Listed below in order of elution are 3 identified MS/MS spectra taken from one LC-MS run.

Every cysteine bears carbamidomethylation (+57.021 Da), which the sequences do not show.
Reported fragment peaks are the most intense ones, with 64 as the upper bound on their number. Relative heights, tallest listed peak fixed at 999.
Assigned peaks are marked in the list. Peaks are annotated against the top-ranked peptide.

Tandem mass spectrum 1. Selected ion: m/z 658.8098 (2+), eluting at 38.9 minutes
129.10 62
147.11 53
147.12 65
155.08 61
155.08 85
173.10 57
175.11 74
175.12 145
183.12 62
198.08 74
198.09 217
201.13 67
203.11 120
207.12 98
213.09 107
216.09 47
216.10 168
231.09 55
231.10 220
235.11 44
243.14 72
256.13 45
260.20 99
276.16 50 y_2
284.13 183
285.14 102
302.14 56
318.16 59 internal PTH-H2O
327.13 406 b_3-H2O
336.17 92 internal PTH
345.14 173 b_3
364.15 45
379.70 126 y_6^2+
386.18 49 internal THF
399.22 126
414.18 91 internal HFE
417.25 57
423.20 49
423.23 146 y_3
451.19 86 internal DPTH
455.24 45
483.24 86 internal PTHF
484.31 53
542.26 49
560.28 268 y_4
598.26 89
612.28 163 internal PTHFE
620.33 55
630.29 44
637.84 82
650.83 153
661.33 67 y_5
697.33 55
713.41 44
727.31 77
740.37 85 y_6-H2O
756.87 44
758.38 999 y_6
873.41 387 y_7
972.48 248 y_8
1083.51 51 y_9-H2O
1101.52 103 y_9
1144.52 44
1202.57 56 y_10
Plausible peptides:
1. (+43.01)-ATEVDPTHFEK, 0.99
Elemental formula: C57H85N15O21

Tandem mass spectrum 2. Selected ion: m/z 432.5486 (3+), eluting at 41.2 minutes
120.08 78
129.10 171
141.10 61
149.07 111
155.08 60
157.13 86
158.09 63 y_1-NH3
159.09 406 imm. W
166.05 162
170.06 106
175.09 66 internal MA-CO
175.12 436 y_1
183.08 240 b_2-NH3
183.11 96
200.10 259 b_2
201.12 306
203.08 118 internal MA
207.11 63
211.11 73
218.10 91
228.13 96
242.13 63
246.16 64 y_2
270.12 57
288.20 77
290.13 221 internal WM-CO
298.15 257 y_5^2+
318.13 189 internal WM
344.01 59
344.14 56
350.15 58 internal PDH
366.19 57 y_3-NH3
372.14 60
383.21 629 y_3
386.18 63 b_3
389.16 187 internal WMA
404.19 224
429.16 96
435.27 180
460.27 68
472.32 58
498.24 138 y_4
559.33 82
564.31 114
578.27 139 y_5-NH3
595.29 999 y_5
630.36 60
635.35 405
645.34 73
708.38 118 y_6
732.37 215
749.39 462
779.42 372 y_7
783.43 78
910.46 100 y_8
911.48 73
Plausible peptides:
1. AQWMAIPDHAR, 0.99
Elemental formula: C57H86N18O15S

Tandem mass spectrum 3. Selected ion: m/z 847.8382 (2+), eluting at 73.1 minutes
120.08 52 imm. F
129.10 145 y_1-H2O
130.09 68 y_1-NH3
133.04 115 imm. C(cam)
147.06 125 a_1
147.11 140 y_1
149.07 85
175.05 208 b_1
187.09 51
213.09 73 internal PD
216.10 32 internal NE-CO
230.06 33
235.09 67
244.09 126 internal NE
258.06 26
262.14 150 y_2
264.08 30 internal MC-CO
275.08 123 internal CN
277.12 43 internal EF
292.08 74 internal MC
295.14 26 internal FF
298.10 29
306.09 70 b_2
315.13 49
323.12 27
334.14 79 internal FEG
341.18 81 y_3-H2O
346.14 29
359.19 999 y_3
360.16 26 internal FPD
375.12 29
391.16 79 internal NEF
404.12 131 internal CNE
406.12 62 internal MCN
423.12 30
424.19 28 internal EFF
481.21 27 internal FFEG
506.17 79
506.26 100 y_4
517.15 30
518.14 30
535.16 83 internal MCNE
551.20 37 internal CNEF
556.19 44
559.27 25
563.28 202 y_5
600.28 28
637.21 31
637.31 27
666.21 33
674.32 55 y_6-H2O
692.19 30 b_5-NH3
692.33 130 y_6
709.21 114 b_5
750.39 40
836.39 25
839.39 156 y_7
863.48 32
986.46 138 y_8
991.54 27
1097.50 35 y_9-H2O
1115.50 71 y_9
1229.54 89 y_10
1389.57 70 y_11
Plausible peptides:
1. (+43.01)-MMCNEFFEGFPDK, 0.99
Elemental formula: C74H103N17O23S3

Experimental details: The origin of the sample is Homo sapiens. Experimental condition: clinical group: histologically normal; time: adult; material: CD4+ T cells; extract: basic reversed-phase peptide fractionation; method: basic reversed-phase fractionation, LTQ Orbitrap Elite; fraction: 10. Fragmentation used: HCD.